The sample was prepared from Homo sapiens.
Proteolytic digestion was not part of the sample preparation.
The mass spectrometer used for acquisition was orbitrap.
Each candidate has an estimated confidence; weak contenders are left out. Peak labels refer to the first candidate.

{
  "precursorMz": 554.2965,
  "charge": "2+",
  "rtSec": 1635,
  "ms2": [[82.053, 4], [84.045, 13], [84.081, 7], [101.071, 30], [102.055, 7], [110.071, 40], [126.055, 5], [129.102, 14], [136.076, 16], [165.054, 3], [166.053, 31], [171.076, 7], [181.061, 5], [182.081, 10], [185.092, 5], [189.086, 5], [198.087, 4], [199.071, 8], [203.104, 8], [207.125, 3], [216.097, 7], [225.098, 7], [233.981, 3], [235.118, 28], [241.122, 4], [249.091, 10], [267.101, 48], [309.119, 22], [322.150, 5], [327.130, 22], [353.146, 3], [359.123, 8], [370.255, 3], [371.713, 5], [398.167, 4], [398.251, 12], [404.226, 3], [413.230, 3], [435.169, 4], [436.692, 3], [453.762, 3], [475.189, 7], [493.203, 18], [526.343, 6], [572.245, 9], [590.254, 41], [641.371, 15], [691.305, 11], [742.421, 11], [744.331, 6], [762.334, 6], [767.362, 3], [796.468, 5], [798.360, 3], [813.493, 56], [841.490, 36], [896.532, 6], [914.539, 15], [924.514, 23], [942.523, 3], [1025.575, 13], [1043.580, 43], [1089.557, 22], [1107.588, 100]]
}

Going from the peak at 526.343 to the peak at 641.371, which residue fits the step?
A difference of 115.028 is observed; it matches aspartate (D), residue mass 115.027.

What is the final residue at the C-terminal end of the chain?
Residue: methionine (M).

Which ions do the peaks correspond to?
imm Q-NH3 = 84.045, imm K-NH3 = 84.081, imm Q = 101.071, y1-CH4SO = 102.055, y1 = 166.053, y2-CH4SO = 203.104, y2-H2O = 249.091, y2 = 267.101, a3 = 370.255, b6^2 = 371.713, b3 = 398.251, b4 = 526.343, b5 = 641.371, b6 = 742.421, a7 = 813.493, b7 = 841.490

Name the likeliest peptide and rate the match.
RQIKDTVTM(ox)
Match probability: 99%